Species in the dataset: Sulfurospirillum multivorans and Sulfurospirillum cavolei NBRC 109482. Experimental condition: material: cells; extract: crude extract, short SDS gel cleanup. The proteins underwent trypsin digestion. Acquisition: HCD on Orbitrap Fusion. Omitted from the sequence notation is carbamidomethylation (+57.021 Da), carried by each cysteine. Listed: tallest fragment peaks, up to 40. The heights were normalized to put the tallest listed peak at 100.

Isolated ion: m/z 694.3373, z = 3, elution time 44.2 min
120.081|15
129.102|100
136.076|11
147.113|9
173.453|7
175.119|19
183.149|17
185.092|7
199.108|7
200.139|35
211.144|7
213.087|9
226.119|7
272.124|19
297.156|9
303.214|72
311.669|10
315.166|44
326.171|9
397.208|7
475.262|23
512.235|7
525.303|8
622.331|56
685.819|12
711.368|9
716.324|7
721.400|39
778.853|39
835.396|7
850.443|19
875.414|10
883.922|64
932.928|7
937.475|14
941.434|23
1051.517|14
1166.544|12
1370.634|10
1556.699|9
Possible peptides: {"AKDPIGEGFDNSEVFGDKR": "99%"}
PTMs: none
Formula: C90H137N25O32
Calculated mass: 2079.9861 Da
Intensity explained: 79%
From protein: Nitrate reductase (napA, A0AA86AK62)
Location: 669-687
Measured neutral mass: 2079.990 Da
Fragment annotation:
120.081 → F immonium
175.119 → y1
183.149 → internal PI-CO
185.092 → internal DP-CO
200.139 → b2
211.144 → internal PI
213.087 → internal DP
297.156 → b3-H2O
303.214 → y2
311.669 → y5++
315.166 → b3
326.171 → internal DPI
397.208 → internal PIGE
475.262 → y4
525.303 → b5
622.331 → y5
685.819 → y12++
711.368 → b7
721.400 → y6
778.853 → y14++
835.396 → y15++
850.443 → y7
875.414 → y16-NH3++
883.922 → y16++
932.928 → y17-NH3++
937.475 → y8
941.434 → y17++
1051.517 → y9
1166.544 → y10
1370.634 → y12
1556.699 → y14